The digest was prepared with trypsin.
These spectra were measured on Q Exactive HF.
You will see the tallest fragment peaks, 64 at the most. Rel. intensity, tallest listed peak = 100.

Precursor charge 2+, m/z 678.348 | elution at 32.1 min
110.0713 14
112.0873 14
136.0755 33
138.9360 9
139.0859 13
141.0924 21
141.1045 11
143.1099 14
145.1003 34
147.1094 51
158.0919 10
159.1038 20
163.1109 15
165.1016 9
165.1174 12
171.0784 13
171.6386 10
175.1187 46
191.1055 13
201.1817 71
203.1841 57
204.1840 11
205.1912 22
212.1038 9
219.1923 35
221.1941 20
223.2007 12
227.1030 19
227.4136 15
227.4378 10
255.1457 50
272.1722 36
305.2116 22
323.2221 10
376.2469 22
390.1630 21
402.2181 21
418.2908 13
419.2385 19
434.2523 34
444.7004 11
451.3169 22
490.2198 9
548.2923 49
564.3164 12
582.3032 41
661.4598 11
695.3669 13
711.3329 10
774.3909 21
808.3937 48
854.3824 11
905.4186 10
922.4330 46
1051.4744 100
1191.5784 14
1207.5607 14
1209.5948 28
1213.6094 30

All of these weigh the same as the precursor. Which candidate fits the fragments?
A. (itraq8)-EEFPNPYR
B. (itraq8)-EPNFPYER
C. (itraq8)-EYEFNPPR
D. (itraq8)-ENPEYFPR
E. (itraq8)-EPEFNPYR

Option D. Matched b and y fragment ions: 3 for A, 4 for B, 4 for C, 10 for D and 3 for E.

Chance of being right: 0.99
Peak annotations: 175.1187 y_1, 272.1722 y_2, 419.2385 y_3, 582.3032 y_4, 711.3329 y_5, 808.3937 y_6, 922.4330 y_7, 434.2523 b_1, 548.2923 b_2, 774.3909 b_4, 158.0919 y_1-NH3, 255.1457 y_2-NH3, 402.2181 y_3-NH3, 905.4186 y_7-NH3, 390.1630 PEY internal, 112.0873 imm(R-NH3), 136.0755 imm(Y), 305.2116 cleaved tag